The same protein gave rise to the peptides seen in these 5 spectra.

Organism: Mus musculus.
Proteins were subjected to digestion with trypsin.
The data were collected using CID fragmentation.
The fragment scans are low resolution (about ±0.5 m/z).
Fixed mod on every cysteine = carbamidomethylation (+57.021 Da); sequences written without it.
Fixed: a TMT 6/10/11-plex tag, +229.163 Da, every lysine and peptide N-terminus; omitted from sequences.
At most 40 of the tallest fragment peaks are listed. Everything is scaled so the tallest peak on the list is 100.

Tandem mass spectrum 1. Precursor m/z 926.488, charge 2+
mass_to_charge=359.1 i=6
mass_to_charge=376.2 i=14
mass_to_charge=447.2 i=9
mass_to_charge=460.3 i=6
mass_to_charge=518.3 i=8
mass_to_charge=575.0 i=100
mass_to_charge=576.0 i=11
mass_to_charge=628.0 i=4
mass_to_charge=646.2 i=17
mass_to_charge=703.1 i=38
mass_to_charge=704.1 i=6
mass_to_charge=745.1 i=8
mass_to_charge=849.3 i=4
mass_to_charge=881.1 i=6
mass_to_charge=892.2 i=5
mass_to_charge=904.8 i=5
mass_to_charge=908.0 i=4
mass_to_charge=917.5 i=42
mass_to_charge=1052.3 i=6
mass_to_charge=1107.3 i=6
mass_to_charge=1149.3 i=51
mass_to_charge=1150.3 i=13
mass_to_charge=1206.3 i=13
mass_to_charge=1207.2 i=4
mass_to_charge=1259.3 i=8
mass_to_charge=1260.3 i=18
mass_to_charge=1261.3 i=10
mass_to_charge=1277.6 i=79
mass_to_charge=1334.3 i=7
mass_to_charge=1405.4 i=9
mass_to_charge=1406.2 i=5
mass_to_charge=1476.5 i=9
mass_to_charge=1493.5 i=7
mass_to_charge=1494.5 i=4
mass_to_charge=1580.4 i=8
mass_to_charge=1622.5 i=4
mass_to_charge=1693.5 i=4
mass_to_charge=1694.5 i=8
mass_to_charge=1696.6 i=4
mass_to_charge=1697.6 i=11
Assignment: ETDQPCFVQAAK, 99%
What each peak is: 575.0 (b3), 1277.6 (y9), 1149.3 (y8), 917.5 (precursor-H2O^2), 703.1 (b4), 1260.3 (y9-NH3), 646.2 (y4), 376.2 (y1), 1150.3 (y8+i), 1206.3 (b8), 576.0 (b3+i), 1261.3 (y9-NH3+i), 1476.5 (b11), 447.2 (y2), 1405.4 (b10), 518.3 (y3), 745.1 (y5), 1259.3 (y9-H2O), 1493.5 (y11), 1334.3 (b9), 1107.3 (b7), 704.1 (b4+i), 1052.3 (y7), 892.2 (y6), 1406.2 (b10+i), 1494.5 (y11+i), 1207.2 (b8+i)

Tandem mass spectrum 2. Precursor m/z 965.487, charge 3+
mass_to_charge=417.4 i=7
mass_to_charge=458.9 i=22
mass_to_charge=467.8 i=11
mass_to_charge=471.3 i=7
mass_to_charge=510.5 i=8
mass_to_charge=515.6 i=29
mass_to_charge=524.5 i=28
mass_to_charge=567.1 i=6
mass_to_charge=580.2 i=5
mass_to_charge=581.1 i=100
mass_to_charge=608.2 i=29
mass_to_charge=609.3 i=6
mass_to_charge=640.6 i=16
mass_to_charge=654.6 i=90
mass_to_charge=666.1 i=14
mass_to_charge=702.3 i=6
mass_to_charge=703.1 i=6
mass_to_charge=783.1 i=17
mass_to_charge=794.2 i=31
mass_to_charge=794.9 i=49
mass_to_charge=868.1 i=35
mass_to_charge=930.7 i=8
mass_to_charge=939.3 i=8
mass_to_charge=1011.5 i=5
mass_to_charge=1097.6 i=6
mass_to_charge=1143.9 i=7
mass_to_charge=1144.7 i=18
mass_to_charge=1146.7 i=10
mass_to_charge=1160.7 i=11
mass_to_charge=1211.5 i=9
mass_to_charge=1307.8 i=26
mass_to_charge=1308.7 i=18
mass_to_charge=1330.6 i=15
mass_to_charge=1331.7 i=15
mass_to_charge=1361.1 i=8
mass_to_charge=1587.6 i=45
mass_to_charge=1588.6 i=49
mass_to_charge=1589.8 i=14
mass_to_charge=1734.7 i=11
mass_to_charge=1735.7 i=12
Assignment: GALHPQTILFPCPACQGDVELGER, 99%
What each peak is: 581.1 (b9^2), 654.6 (b10^2), 1588.6 (y14+i), 1587.6 (y14), 868.1 (y15^2), 794.2 (y14^2), 608.2 (b4), 524.5 (b8^2), 1307.8 (b10), 458.9 (b7-H2O^2), 1308.7 (b10+i), 783.1 (b12^2), 1330.6 (y12), 1331.7 (y12+i), 666.1 (y12^2), 1735.7 (y15+i), 467.8 (b7^2), 1160.7 (b9), 1734.7 (y15), 1146.7 (b19^2), 1211.5 (b20^2), 1361.1 (b23^2), 417.4 (b6^2), 1143.9 (y20^2), 471.3 (b3), 609.3 (b4+i), 703.1 (b11^2), 702.3 (y6), 1011.5 (b16^2)

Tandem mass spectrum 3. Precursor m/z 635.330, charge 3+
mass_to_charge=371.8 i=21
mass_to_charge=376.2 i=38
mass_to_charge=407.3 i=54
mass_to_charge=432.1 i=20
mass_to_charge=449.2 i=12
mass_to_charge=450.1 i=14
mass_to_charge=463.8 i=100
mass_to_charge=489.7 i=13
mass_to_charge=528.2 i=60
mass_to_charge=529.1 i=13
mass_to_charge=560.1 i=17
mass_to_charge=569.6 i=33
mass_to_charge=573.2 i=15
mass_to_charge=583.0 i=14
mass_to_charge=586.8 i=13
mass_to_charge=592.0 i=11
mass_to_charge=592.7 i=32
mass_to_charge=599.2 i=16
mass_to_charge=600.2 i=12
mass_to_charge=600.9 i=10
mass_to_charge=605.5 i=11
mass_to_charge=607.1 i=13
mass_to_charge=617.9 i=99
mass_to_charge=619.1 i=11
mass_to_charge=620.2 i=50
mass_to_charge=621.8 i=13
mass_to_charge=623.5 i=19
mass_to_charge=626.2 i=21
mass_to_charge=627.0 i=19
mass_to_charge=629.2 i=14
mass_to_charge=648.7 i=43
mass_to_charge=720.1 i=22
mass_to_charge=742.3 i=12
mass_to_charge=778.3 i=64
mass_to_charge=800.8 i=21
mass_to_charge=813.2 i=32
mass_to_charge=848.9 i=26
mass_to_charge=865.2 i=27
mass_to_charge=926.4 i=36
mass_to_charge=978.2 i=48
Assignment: ASLLQAIEECQQER, 99%
What each peak is: 463.8 (b7^2), 528.2 (b8^2), 978.2 (y7), 926.4 (b7), 592.7 (b9^2), 813.2 (b6), 865.2 (b13^2), 720.1 (y5), 800.8 (b12^2), 432.1 (y3), 560.1 (y4), 629.2 (precursor-H2O^3), 489.7 (y7^2), 742.3 (b5)

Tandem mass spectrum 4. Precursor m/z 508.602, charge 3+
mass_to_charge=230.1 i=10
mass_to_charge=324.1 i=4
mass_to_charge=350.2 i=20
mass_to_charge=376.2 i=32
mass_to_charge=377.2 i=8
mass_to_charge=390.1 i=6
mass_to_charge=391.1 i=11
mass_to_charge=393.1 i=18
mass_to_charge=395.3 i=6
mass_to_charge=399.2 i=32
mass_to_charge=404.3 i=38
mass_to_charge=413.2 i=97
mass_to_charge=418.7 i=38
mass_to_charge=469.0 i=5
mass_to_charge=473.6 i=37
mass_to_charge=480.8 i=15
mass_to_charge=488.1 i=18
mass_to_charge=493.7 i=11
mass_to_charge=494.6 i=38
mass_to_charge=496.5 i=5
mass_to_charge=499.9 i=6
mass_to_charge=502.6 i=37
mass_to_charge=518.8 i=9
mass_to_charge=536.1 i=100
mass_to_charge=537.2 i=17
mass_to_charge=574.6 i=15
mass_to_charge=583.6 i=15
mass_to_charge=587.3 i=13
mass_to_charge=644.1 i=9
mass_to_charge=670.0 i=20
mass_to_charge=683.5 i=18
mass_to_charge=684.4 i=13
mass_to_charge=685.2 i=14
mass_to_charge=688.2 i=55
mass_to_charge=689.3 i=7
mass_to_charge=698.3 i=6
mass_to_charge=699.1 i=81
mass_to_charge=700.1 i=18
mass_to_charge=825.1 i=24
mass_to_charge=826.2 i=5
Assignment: EEVTHYCK, 99%
What each peak is: 536.1 (y2), 413.2 (b5^2), 699.1 (y3), 688.2 (b4), 494.6 (b6^2), 404.3 (b5-H2O^2), 418.7 (y4^2), 502.6 (precursor-H2O^3), 376.2 (y1), 825.1 (b5), 350.2 (y3^2), 700.1 (y3+i), 488.1 (b2), 537.2 (y2+i), 583.6 (y7^2), 587.3 (b3), 518.8 (y6^2), 377.2 (y1+i), 689.3 (b4+i), 469.0 (y5^2), 826.2 (b5+i)

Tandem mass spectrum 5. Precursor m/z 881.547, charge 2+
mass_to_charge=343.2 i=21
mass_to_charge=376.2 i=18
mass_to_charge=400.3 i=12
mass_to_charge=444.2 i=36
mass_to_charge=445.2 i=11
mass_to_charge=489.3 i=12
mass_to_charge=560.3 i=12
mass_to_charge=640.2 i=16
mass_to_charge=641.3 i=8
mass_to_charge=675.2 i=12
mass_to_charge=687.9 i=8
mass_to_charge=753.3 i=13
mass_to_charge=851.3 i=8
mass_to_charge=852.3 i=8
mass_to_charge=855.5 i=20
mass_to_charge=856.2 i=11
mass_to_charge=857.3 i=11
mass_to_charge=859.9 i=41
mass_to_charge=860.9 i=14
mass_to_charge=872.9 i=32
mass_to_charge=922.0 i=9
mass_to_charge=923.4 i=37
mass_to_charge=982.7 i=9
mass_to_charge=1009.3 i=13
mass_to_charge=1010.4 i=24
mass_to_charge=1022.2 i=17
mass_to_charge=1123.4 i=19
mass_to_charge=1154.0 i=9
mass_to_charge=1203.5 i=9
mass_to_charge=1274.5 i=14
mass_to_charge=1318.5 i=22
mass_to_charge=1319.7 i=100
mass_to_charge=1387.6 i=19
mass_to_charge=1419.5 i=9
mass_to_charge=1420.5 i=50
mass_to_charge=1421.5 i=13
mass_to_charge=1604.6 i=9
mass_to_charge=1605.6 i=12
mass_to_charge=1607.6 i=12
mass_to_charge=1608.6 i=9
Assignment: ITPVLSAYQALK, 99%
What each peak is: 444.2 (b2), 1318.5 (y10), 343.2 (b1), 376.2 (y1), 640.2 (b4), 1009.3 (y7), 753.3 (b5), 489.3 (y2), 560.3 (y3), 445.2 (b2+i), 1419.5 (y11), 1203.5 (y9-H2O), 851.3 (y5), 641.3 (b4+i)

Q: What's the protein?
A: Tripartite motif-containing protein 46 (Trim46, Q7TNM2).

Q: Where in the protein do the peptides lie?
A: GALHPQTILFPCPACQGDVELGER (119-142), EEVTHYCK (232-239), ITPVLSAYQALK (260-271), ASLLQAIEECQQER (329-342), ETDQPCFVQAAK (372-383).

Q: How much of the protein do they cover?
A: 70 of the 759 residues, or 9%.